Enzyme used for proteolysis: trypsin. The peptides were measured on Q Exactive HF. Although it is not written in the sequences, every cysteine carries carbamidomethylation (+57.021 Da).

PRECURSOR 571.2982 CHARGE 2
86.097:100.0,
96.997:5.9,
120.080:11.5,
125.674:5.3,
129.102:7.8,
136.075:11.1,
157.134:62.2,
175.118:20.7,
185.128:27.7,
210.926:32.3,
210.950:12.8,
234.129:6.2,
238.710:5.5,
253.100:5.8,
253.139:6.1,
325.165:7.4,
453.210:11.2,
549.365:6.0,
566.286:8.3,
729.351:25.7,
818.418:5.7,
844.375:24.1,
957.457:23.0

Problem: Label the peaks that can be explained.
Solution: 175.118 = y1 +R | 453.210 = y3 +YD | 566.286 = y4 +L | 729.351 = y5 +Y | 844.375 = y6 +D | 957.457 = y7 +L | 185.128 = b2 +AL | 157.134 = a2 | 86.097 = imm. L/I | 136.075 = imm. Y

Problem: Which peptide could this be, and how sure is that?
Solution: ALLDYLYDR [near certain, 99%]

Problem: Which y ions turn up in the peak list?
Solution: y1, y3, y4, y5, y6 and y7.

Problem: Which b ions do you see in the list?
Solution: b2.

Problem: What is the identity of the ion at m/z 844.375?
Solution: Peak at m/z 844.375, assigned y6: the last 6 residues (DYLYDR), charge 1+.

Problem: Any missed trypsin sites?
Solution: No site was missed.